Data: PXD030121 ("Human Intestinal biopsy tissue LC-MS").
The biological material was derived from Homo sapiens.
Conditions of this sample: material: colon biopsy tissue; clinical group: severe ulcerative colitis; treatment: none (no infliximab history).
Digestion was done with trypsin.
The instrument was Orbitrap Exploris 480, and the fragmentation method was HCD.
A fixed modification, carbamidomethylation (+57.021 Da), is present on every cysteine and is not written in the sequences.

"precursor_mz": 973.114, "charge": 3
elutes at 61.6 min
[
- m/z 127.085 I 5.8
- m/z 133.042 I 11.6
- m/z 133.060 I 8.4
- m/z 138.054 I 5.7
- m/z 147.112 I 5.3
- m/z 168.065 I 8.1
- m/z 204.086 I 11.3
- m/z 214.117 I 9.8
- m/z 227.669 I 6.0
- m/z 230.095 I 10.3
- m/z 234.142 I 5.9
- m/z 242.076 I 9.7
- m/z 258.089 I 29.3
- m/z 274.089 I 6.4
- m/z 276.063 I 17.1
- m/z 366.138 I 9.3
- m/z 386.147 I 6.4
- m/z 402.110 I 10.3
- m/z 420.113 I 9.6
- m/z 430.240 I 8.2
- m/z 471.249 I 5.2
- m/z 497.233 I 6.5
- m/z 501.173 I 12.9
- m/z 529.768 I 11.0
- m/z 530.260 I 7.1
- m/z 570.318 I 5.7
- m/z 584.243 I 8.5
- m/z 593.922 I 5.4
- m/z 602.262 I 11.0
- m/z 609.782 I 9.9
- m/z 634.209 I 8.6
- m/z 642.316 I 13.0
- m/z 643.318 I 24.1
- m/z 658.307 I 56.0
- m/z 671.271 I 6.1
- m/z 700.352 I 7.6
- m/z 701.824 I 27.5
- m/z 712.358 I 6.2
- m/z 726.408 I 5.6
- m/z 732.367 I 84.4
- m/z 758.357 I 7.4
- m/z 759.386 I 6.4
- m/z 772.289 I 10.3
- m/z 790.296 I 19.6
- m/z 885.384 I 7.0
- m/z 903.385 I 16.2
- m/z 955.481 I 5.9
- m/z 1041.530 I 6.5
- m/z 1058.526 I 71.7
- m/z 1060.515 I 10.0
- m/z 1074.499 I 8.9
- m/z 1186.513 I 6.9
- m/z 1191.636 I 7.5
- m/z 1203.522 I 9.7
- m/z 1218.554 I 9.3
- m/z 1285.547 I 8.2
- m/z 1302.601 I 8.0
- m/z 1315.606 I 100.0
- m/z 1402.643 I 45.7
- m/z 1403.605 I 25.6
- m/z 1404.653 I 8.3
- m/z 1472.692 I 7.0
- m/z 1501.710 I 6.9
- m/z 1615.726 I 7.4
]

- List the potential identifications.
  DCGSVDGVIK(carb)EVNVSPCPTQPCQLSK
Confidence: high

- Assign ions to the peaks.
  133.04: imm. C(cam), 147.11: y1, 214.12: internal VN, 230.10: internal PC-CO, 234.14: y2, 258.09: internal PC, 276.06: b2, 386.15: internal QPC, 402.11: b4-H2O, 420.11: b4, 501.17: b5-H2O, 529.77: y9^2+, 584.24: internal PCPTQ, 602.26: b11^2+, 609.78: y10^2+, 634.21: b6, 658.31: y11^2+, 701.82: y12^2+, 732.37: y6, 758.36: b14^2+, 772.29: b8-H2O, 790.30: b8, 885.38: b9-H2O, 903.39: b9, 1058.53: y9, 1074.50: b10, 1186.51: b11-NH3, 1203.52: b11, 1218.55: y10, 1285.55: b12-NH3, 1302.60: b12, 1315.61: y11, 1402.64: y12, 1501.71: y13, 1615.73: y14